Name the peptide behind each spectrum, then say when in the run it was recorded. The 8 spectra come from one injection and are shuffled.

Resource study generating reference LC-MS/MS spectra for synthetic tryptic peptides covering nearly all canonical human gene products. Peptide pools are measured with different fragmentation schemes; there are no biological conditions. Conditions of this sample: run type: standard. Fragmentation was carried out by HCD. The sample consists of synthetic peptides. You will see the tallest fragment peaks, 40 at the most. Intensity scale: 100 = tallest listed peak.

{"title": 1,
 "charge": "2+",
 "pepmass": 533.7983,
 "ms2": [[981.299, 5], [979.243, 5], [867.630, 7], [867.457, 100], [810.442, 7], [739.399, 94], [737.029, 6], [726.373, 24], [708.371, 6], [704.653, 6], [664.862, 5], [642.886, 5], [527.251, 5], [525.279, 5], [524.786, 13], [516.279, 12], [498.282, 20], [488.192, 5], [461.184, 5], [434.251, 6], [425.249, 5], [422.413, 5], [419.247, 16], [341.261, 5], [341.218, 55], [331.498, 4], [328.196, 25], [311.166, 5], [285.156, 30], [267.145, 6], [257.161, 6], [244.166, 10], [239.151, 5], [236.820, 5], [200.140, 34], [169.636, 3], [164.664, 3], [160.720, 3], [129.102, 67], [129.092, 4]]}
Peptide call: AKGAPATEPPK
Confidence: near certain, 99%
Alternatives: none close
Ion assignments:
y2 244.166
y3 341.218
y7 739.399
y8 810.442
y9 867.457
y10²⁺ 498.282
b2 200.140
b3 257.161
b4 328.196
b5 425.249
b8 726.373
y1-H2O 129.102
b3-H2O 239.151
b8-H2O 708.371
p-H2O²⁺ 524.786
p-NH3²⁺ 525.279
RT: 11.1 min

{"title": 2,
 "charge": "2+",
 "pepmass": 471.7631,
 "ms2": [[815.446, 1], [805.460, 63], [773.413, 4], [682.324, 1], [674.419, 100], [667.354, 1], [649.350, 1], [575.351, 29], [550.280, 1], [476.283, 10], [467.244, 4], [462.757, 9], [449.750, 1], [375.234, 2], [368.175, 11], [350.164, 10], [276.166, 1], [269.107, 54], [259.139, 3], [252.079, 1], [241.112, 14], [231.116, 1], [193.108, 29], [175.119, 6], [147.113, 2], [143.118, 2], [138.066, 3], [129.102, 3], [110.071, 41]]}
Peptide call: HMVVTVTR
Confidence: near certain, 99%
Alternatives: none close
Ion assignments:
y1 175.119
y2 276.166
y3 375.234
y4 476.283
y5 575.351
y6 674.419
y7 805.460
b2 269.107
b3 368.175
b4 467.244
b6 667.354
y2-NH3 259.139
b3-H2O 350.164
b5-H2O 550.280
b6-H2O 649.350
a2 241.112
p-H2O²⁺ 462.757
internal-MV 231.116
imm(H) 110.071
RT: 21.4 min

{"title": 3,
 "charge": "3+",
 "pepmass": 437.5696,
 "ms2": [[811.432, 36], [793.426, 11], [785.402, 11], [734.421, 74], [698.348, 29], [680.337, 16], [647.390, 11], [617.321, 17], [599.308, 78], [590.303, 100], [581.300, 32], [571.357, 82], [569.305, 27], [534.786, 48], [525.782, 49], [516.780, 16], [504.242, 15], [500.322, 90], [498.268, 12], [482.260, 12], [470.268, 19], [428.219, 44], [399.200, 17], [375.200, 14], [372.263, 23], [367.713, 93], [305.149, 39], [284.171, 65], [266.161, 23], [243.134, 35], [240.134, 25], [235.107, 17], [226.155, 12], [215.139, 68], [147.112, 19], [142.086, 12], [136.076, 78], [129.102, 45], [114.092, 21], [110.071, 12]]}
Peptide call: LEEKLEAVDHK
Confidence: near certain, 99%
Alternatives: none close
Ion assignments:
y1 147.112
y2 284.171
y3 399.200
y4 498.268
y5 569.305
y6 698.348
y7 811.432
y8²⁺ 470.268
y9²⁺ 534.786
y10²⁺ 599.308
b2 243.134
y1-H2O 129.102
y2-H2O 266.161
y6-H2O 680.337
y7-H2O 793.426
y9-H2O²⁺ 525.782
y10-H2O²⁺ 590.303
b4-H2O 482.260
a2 215.139
imm(H) 110.071
RT: 20.4 min

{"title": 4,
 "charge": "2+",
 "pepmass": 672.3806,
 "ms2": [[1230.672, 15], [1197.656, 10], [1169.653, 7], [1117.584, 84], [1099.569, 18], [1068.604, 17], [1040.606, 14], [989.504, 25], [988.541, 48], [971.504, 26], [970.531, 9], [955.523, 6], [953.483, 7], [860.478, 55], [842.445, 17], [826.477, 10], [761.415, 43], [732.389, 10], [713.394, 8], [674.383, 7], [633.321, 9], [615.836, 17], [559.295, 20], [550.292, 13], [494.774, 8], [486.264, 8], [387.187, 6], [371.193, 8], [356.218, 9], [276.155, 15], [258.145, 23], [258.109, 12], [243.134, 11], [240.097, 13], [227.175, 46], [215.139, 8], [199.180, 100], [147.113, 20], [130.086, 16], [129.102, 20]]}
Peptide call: LLEQVSRLEEK
Confidence: near certain, 99%
Alternatives: none close
Ion assignments:
y1 147.113
y2 276.155
y5 674.383
y6 761.415
y7 860.478
y8 988.541
y8²⁺ 494.774
y9 1117.584
y9²⁺ 559.295
y10 1230.672
y10²⁺ 615.836
b2 227.175
b3 356.218
b7 826.477
b9 1068.604
b10 1197.656
y1-H2O 129.102
y1-NH3 130.086
y2-H2O 258.145
y3-H2O 387.187
y8-H2O 970.531
y8-NH3²⁺ 486.264
y9-H2O 1099.569
y9-H2O²⁺ 550.292
a2 199.180
a9 1040.606
a10 1169.653
internal-LE-CO 215.139
internal-EQ-H2O 240.097
internal-LE 243.134
internal-EQ 258.109
internal-LEQ 371.193
RT: 31.6 min

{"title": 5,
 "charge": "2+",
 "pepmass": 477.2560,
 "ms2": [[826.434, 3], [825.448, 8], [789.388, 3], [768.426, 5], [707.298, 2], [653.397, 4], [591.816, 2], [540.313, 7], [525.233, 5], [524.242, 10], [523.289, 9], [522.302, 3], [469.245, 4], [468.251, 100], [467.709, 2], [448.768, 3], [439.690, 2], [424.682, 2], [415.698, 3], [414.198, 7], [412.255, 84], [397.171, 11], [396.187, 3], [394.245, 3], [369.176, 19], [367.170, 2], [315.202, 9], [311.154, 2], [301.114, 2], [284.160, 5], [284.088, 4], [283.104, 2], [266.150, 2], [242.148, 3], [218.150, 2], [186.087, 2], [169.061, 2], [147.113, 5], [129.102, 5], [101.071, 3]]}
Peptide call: QGDLQPPAK
Confidence: near certain, 99%
Alternatives: none close
Ion assignments:
y1 147.113
y2 218.150
y3 315.202
y4 412.255
y5 540.313
y6 653.397
y7 768.426
y8 825.448
b2 186.087
b3 301.114
b4 414.198
y1-H2O 129.102
y4-H2O 394.245
y5-NH3 523.289
b2-NH3 169.061
b3-H2O 283.104
b3-NH3 284.088
b4-H2O 396.187
b4-NH3 397.171
b5-H2O 524.242
b5-NH3 525.233
b8-H2O 789.388
a1 101.071
p-H2O²⁺ 468.251
internal-LQ 242.148
internal-PPA 266.150
RT: 17.6 min

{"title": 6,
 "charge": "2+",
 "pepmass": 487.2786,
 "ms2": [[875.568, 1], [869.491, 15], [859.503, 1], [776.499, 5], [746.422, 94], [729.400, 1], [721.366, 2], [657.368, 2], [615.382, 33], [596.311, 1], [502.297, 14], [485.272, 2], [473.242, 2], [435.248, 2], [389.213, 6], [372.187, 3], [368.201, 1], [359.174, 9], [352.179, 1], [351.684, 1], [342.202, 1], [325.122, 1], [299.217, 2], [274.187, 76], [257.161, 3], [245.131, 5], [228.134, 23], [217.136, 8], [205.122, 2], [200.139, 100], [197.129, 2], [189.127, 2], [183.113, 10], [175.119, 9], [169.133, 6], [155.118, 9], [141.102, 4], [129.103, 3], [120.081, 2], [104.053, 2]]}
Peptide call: NIMLIDVR
Confidence: near certain, 99%
Alternatives: none close
Ion assignments:
y1 175.119
y2 274.187
y3 389.213
y4 502.297
y5 615.382
y6 746.422
y7 859.503
b2 228.134
b3 359.174
y2-NH3 257.161
y3-NH3 372.187
y4-NH3 485.272
y6-NH3 729.400
a2 200.139
internal-IM-CO 217.136
internal-IM 245.131
internal-LID 342.202
internal-MLID 473.242
imm(M) 104.053
RT: 43.8 min

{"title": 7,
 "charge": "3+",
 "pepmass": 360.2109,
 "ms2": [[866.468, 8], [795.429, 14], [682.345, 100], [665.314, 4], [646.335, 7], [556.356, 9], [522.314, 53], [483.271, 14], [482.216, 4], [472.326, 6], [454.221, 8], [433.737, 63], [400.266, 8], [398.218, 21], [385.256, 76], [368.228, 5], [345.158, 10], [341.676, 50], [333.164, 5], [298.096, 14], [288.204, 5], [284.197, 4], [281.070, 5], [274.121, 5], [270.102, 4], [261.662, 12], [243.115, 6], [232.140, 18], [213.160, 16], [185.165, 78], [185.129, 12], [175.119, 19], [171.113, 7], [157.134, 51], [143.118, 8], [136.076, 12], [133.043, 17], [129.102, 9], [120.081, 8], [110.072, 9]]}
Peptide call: LVAIC[Carbamidomethyl]HPLR
Confidence: near certain, 99%
Alternatives: none close
Ion assignments:
y1 175.119
y2 288.204
y3 385.256
y4 522.314
y4²⁺ 261.662
y5 682.345
y5²⁺ 341.676
y6 795.429
y6²⁺ 398.218
y7 866.468
y7²⁺ 433.737
y8²⁺ 483.271
b2 213.160
b3 284.197
y3-NH3 368.228
y5-NH3 665.314
y5-NH3²⁺ 333.164
a2 185.165
internal-VA-CO 143.118
internal-AI-CO 157.134
internal-VA 171.113
internal-AI 185.129
internal-C[Carbamidomethyl]H-CO 270.102
internal-IC[Carbamidomethyl] 274.121
internal-C[Carbamidomethyl]H 298.096
internal-AIC[Carbamidomethyl] 345.158
internal-AIC[Carbamidomethyl]H 482.216
imm(H) 110.072
imm(C(cam)) 133.043
RT: 28.2 min

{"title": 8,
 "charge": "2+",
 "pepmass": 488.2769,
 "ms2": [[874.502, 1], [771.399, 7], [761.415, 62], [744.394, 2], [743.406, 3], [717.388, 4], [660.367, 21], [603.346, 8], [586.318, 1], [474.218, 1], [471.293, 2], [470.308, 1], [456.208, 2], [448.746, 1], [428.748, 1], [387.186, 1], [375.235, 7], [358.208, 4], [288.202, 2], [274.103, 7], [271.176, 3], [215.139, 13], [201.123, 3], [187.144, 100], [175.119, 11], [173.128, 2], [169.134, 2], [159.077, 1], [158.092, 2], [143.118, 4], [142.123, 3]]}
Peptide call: TLTGDLSLR
Confidence: near certain, 99%
Alternatives: none close
Ion assignments:
y1 175.119
y2 288.202
y3 375.235
y5 603.346
y6 660.367
y7 761.415
y8 874.502
b2 215.139
y1-NH3 158.092
y2-NH3 271.176
y3-NH3 358.208
y4-H2O 470.308
y4-NH3 471.293
y5-NH3 586.318
y7-H2O 743.406
y7-NH3 744.394
y8-H2O²⁺ 428.748
a2 187.144
internal-TG 159.077
internal-LS-CO 173.128
internal-LS 201.123
internal-TGD 274.103
internal-LTGD 387.186
RT: 35.7 min